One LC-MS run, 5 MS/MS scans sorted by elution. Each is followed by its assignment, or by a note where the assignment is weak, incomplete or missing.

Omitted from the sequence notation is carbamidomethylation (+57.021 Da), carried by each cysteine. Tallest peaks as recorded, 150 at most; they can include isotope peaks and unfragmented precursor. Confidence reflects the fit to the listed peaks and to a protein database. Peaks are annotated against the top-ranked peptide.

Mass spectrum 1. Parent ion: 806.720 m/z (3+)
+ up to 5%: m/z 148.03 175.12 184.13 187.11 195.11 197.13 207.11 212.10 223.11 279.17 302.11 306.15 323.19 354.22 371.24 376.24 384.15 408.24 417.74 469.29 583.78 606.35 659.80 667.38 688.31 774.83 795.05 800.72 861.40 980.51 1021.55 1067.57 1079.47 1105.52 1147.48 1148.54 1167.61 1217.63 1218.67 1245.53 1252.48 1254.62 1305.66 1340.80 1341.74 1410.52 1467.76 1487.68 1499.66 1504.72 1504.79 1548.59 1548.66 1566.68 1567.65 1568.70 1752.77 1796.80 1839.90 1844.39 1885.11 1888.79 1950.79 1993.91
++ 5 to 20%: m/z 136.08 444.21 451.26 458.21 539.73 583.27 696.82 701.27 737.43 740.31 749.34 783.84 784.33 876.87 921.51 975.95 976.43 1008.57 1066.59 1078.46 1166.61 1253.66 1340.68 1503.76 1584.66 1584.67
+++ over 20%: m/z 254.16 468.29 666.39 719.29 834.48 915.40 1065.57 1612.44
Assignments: y3 at 371.24, y4 at 468.29, y6 at 666.39, y7 at 737.43, y8 at 834.48, y8++ at 417.74, y9 at 921.51, y11 at 1065.57, y12 at 1166.61, y13 at 1253.66, y14 at 1340.68, y15 at 1503.76, b2 at 254.16, b6 at 719.29, b8 at 915.40, b8++ at 458.21, b9 at 1078.46, b9++ at 539.73, b10++ at 583.27, b14++ at 749.34, b15 at 1584.67, b17 at 1752.77, b17++ at 876.87, b19++ at 975.95, y3-NH3 at 354.22, y4-NH3 at 451.26, b3-H3PO4 at 323.19, b6-H2O at 701.27, b9-H3PO4 at 980.51, b10-H2O at 1147.48, b14-H2O++ at 740.31, b15-H2O at 1566.68, b15-NH3 at 1567.65, b15-H2O++ at 783.84, b15-NH3++ at 784.33, prec-H2O+++ at 800.72, internal PP at 195.11, internal PV at 197.13, internal NP at 212.10, imm Y at 136.08, y4 isotope at 469.29, b9 isotope at 1079.47, y12 isotope at 1167.61
Shortlist:
* RPS[Phospho]PSNPVYSSTGSSPAPTPPVR (confidence 95%)
PTMs: phosphorylation on S3 | Elemental formula: C101H161N30O37P | Bonds covered: 13 of 22 | Measured neutral mass: 2417.138 Da

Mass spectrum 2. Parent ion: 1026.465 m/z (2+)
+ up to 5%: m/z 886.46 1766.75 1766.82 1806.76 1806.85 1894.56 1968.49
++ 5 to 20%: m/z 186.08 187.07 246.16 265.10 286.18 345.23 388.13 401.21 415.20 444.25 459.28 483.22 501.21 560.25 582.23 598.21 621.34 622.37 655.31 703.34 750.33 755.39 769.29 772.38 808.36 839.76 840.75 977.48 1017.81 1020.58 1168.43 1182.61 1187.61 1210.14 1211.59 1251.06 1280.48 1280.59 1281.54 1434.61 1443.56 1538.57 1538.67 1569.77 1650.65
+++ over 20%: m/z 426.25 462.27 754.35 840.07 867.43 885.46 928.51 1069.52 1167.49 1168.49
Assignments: y2 at 246.16, y3 at 345.23, y11 at 1167.49, y12 at 1280.59, y14 at 1538.67, y16 at 1766.75, b3 at 286.18, b7 at 772.38, b8 at 885.46, b17 at 1806.76, y11-H3PO4 at 1069.52, y12-H3PO4 at 1182.61, y15-NH3 at 1650.65, b7-H2O at 754.35, b8-H2O at 867.43, prec-H3PO4++ at 977.48, b8 isotope at 886.46, y11 isotope at 1168.49
Shortlist:
* SVVVEEELPENGSS[Phospho]GNVAR (confidence 45%)
* SVVVEEELPENGS[Phospho]SGNVAR (confidence 40%)
Measured neutral mass: 2050.915 Da

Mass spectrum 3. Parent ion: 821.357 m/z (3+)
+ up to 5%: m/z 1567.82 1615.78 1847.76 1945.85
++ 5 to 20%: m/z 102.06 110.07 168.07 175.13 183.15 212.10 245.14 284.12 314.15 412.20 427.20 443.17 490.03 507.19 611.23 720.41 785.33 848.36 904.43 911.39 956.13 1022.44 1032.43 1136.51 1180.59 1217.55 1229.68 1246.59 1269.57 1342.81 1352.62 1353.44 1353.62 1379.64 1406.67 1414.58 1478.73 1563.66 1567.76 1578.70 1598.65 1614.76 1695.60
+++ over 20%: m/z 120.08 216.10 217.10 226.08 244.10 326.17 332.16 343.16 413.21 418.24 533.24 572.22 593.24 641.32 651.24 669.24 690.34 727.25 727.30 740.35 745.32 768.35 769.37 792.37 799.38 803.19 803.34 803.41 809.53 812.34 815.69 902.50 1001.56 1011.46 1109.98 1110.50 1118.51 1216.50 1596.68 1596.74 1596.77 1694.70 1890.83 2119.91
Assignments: y6++ at 412.20, y9 at 1216.50, y13 at 1694.70, y15 at 1890.83, y18 at 2119.91, y19++ at 1109.98, b2 at 244.10, b3 at 343.16, b6 at 572.22, b8 at 768.35, b12 at 1246.59, y9-H3PO4 at 1118.51, y11-H3PO4 at 1352.62, y13-H3PO4 at 1596.74, y18-H3PO4++ at 1011.46, a2 at 216.10, prec-NH3+++ at 815.69, imm H at 110.07, imm F at 120.08, y11-H3PO4 isotope at 1353.62
Shortlist:
* NEVGGDPVPFSFPES[Phospho]PHNNWR (confidence 90%)
PTMs: phosphorylation on S15 | Elemental formula: C107H149N30O36P | Bonds covered: 6 of 20 | Measured neutral mass: 2461.049 Da
Likely interfering peptide: DSPLDIVVINDTGGVK (2+), giving y7 at 690.34, y9 at 902.50, y10 at 1001.56, y12 at 1229.68

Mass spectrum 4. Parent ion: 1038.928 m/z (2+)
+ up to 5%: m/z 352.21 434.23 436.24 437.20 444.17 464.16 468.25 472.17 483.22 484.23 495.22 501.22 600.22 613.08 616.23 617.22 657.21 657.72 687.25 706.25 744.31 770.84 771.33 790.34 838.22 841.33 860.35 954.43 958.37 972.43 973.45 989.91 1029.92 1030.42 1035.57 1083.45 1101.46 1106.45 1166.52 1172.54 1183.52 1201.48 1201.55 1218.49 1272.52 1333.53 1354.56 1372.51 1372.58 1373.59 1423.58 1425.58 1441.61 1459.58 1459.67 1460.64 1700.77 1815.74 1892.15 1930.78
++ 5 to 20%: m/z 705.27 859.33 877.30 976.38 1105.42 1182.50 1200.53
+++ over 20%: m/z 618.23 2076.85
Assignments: y4 at 464.16, y6 at 618.23, y7 at 705.27, y9 at 877.30, y10 at 976.38, y11 at 1105.42, y12 at 1218.49, y13 at 1333.53, b4 at 501.22, b6 at 744.31, b7 at 859.33, b8 at 972.43, b9 at 1101.46, b10 at 1200.53, b12 at 1372.58, b17 at 1815.74, b18 at 1930.78, y6-H2O at 600.22, y7-H2O at 687.25, y10-H2O at 958.37, y12-NH3 at 1201.48, b4-H2O at 483.22, b7-H2O at 841.33, b9-H2O at 1083.45, b10-H2O at 1182.50, b12-H2O at 1354.56, b13-H2O at 1441.61, a10 at 1172.54, prec-H2O++ at 1029.92, b12 isotope at 1373.59
Shortlist:
* ENKENEDLEVGDSPGSDDQ (confidence 90%)
PTMs: none | Elemental formula: C81H125N23O41 | Bonds covered: 11 of 18 | Measured neutral mass: 2075.841 Da

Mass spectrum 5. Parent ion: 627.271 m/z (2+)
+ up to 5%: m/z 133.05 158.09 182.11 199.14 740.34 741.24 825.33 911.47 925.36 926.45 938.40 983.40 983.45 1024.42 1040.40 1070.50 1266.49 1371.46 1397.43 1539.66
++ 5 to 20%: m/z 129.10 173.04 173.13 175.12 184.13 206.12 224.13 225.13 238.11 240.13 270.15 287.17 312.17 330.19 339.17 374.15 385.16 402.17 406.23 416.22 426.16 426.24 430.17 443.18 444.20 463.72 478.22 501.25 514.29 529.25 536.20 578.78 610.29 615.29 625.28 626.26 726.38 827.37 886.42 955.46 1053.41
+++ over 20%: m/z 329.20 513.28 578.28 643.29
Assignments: y3 at 329.20, y4 at 416.22, y5 at 513.28, y7 at 726.38, y8 at 886.42, y9 at 1053.41, b8 at 925.36, y3-NH3 at 312.17, y6-NH3 at 610.29, y9-H3PO4 at 955.46, y9-H3PO4++ at 478.22, b3-H3PO4 at 270.15, b5-H3PO4 at 529.25, b6-H3PO4 at 643.29, b7-H3PO4 at 740.34, b8-H3PO4 at 827.37, a2 at 173.13, prec-H3PO4++ at 578.28, internal PSPG at 339.17, y5 isotope at 514.29, prec-H3PO4++ isotope at 578.78
Shortlist:
* SLS[Phospho]CVNPSPGR (confidence 99%)
PTMs: phosphorylation on S3 | Elemental formula: C47H81N16O20PS | Bonds covered: 6 of 10 | Measured neutral mass: 1252.527 Da

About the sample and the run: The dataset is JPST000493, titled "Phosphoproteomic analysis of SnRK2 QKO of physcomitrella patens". Phosphopeptide analysis by LC-MS/MS on a TripleTOF 5600; identification with Mascot and label-free quantification with Skyline. Sample details: organism: Physcomitrella patens. The proteins were cleaved with trypsin. The mass spectrometer used for acquisition was TripleTOF 5600.